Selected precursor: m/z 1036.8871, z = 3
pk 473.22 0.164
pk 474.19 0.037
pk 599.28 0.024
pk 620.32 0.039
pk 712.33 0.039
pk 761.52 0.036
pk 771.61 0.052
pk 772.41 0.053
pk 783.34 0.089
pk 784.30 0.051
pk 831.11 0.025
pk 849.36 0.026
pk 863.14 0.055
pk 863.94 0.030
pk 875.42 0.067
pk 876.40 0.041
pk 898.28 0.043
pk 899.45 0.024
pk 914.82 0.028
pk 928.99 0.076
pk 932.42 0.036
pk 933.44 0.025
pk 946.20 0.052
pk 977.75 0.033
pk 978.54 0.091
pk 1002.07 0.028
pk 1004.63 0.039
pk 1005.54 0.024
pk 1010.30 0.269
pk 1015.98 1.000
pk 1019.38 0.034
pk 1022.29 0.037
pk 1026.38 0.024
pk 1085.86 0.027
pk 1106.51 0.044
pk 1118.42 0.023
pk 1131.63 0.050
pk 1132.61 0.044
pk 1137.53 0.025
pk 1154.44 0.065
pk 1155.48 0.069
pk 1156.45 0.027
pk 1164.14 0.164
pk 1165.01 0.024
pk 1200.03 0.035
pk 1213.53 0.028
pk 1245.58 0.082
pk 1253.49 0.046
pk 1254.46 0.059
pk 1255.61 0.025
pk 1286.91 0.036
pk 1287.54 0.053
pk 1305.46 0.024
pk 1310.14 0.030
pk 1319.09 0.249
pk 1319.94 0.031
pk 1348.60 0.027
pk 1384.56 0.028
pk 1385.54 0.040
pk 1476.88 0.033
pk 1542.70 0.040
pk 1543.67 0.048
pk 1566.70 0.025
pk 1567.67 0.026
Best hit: (tmt)-AIANLYGPLM(ox)ALNHMVQQDYFPK(tmt) (confidence 0.98)
Mods: a TMT 6/10/11-plex tag on the N-terminus, oxidation on M10 and a TMT 6/10/11-plex tag on K23
Precursor error: +1.7 ppm
Explained intensity: 28%
Bond coverage: 12 of 22
Protein: Ran GTPase-activating protein 1 (RANGAP1, P46060)
Residues: 531-553
Protein's organism: Homo sapiens
Order not fixed by the main ion series: A1-N4, P8-H14, P22-K23
Labelled peaks: 473.22 [y2+]; 474.19 [y2+ 13C]; 599.28 [b4+]; 620.32 [y3+]; 712.33 [b5+]; 783.34 [y4+]; 784.30 [y4+ 13C]; 875.42 [b6+]; 876.40 [b6+ 13C]; 898.28 [y5+]; 899.45 [y5+ 13C]; 932.42 [b7+]; 933.44 [b7+ 13C]; 1026.38 [y6+]; 1154.44 [y7+]; 1245.58 [b20++]; 1253.49 [y8+]; 1319.09 [b21++]; 1384.56 [y9+]

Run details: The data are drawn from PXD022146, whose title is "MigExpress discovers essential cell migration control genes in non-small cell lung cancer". The material is from Homo sapiens. Sample conditions: material: cultured cells (cell lysate); medium: RPMI with 10% FBS. The protease here was trypsin. Instrument and fragmentation method: Orbitrap Fusion Lumos, CID. Fragment m/z values are accurate only to about 0.5.